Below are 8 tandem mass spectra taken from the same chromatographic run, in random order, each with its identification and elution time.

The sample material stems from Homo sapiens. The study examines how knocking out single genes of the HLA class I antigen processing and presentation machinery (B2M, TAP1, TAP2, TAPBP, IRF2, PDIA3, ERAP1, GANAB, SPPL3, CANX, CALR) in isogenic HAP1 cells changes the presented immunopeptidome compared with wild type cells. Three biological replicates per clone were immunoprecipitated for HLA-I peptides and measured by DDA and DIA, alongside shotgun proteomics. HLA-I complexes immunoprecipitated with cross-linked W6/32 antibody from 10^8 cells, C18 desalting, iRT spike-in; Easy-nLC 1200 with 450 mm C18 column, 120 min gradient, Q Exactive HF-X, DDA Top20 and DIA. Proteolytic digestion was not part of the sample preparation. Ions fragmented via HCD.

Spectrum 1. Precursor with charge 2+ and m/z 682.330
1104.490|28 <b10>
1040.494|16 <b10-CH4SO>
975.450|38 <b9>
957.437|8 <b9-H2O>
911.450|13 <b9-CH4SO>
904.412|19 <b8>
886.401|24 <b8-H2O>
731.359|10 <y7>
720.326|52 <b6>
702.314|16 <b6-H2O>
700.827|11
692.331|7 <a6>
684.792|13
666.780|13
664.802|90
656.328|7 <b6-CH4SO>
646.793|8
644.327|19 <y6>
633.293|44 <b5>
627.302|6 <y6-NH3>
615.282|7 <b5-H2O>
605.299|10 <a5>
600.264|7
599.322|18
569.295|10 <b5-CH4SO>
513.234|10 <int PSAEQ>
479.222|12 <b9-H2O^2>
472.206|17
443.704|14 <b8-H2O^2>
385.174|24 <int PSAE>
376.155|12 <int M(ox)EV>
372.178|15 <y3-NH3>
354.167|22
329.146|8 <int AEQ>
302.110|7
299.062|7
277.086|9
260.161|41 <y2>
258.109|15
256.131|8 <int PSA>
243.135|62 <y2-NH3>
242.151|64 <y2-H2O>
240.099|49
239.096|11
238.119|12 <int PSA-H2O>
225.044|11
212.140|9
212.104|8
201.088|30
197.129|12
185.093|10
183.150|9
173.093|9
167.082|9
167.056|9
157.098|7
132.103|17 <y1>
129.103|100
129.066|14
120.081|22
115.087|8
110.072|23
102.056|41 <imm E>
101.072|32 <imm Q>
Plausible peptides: {"KEM(ox)EVSPSAEQL": "99%"}
Eluted at 48.3 min

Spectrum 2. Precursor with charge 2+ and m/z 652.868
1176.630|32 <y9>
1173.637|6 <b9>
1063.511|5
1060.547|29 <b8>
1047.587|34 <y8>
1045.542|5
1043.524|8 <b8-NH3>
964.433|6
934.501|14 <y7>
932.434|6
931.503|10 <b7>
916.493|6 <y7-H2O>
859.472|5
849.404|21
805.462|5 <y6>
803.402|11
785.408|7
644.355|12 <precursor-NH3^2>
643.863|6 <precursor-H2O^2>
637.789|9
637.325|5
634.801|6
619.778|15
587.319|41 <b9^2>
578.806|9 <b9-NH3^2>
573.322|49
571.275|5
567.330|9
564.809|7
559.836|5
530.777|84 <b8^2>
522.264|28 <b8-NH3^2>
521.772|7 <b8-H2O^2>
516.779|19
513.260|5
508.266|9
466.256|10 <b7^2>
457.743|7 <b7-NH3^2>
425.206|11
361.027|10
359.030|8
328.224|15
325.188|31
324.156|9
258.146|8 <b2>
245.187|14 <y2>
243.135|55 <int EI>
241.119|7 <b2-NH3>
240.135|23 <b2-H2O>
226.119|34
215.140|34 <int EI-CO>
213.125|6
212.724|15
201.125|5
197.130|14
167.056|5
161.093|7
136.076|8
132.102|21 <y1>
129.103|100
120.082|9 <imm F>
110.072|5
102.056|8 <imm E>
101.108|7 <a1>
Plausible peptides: {"KEIERFQEIL": "99%"}
Eluted at 69.0 min

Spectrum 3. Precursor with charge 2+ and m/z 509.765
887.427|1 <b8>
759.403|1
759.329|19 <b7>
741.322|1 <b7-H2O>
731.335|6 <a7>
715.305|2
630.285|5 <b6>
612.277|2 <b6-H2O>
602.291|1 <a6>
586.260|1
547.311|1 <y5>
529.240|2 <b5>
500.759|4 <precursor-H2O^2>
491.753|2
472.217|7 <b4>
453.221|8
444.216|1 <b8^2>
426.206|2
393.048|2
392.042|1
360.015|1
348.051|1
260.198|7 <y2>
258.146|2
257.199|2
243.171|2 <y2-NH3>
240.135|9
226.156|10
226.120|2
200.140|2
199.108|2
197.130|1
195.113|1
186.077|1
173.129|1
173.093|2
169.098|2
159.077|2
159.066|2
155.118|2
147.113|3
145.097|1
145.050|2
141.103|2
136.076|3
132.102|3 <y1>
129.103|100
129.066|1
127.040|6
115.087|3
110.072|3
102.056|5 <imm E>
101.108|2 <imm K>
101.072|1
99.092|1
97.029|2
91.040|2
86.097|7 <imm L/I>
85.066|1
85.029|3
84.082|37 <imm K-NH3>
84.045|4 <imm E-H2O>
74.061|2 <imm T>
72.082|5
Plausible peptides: {"READGTEKL": "99%"}
Eluted at 19.4 min

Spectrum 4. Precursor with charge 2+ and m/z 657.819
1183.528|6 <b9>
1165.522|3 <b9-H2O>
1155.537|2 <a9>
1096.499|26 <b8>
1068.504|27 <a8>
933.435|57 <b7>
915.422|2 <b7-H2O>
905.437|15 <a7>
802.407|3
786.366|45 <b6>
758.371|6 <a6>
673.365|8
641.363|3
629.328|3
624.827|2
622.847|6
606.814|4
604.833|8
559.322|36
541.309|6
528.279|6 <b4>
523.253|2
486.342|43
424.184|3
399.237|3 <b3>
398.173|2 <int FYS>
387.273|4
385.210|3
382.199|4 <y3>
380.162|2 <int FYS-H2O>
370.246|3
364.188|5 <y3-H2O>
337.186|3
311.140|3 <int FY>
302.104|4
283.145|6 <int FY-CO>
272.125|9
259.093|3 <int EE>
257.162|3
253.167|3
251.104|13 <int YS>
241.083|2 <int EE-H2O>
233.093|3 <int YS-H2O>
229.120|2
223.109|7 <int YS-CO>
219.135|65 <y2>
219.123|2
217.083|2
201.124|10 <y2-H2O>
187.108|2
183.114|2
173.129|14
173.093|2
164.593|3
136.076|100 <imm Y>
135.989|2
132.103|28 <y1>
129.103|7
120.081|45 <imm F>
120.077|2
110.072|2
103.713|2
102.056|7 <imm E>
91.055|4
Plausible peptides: {"RELEEEFYSL": "99%"}
Eluted at 84.8 min

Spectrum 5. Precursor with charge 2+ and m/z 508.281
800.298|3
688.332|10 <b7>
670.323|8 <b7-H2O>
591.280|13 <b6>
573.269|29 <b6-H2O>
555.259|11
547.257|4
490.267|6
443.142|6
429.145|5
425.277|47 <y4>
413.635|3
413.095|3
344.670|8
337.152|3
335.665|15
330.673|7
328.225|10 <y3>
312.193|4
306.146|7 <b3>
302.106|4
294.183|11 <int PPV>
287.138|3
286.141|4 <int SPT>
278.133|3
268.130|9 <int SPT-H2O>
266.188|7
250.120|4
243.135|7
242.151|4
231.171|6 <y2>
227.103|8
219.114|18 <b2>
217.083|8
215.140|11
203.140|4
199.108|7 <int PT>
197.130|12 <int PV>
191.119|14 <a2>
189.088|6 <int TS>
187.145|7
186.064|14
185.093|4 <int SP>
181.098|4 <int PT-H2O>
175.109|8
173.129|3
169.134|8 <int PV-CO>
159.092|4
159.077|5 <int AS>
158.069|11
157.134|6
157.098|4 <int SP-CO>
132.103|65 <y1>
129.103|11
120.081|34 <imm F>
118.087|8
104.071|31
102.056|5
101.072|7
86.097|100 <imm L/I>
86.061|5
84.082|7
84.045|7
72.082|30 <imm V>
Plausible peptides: {"FASPTSPPVL": "99%"}
Eluted at 90.9 min

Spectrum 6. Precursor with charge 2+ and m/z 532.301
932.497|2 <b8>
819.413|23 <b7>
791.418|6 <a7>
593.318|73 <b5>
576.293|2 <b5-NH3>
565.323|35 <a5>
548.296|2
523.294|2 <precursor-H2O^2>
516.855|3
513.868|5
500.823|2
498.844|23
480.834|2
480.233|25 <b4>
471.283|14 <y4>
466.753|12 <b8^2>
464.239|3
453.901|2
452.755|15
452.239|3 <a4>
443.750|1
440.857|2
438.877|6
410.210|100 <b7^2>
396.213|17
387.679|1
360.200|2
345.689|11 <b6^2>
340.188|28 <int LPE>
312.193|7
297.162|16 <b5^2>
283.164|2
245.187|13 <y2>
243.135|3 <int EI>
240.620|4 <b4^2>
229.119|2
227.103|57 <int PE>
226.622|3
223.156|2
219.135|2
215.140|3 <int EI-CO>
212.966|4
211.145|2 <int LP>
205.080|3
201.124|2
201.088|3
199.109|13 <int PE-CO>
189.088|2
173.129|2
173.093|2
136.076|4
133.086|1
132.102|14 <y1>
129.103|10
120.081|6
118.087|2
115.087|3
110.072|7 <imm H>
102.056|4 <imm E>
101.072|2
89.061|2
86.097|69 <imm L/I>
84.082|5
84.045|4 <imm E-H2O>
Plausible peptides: {"REGHLPEIL": "99%"}
Eluted at 63.5 min

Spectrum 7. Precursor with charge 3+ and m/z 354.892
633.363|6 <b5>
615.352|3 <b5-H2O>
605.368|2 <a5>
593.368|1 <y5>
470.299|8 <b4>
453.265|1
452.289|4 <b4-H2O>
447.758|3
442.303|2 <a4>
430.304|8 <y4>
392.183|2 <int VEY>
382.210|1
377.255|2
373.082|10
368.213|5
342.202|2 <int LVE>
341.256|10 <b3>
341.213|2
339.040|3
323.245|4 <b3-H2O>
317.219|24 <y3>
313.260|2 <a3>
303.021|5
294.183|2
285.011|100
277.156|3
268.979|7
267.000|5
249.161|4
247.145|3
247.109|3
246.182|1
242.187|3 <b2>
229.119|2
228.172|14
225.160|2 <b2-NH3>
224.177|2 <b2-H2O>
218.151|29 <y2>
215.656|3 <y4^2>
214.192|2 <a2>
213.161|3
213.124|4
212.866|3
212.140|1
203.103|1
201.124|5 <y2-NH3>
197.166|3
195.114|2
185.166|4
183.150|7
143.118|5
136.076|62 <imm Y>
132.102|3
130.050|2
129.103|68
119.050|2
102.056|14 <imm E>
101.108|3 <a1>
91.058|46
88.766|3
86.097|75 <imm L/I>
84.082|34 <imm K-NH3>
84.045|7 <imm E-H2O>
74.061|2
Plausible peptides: {"KLVEYIVKA": "99%"}
Eluted at 58.8 min

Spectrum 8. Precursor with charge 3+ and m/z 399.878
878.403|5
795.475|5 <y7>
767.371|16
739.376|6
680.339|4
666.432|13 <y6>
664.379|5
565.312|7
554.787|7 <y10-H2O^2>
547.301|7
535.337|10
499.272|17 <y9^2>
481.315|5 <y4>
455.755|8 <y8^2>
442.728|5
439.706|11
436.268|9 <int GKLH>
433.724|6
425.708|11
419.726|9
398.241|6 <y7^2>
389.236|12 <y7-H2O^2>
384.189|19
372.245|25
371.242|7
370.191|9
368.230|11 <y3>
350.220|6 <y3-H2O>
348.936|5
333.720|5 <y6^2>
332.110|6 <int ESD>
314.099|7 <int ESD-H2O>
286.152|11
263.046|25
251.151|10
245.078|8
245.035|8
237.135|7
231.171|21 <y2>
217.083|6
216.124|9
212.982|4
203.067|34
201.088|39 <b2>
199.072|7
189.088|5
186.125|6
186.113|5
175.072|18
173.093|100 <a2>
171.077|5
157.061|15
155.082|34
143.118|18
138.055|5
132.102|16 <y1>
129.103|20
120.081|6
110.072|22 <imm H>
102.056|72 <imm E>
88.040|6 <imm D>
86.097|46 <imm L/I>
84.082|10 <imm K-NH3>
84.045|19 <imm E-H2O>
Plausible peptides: {"AESDEGKLHVL": "99%"}
Eluted at 49.7 min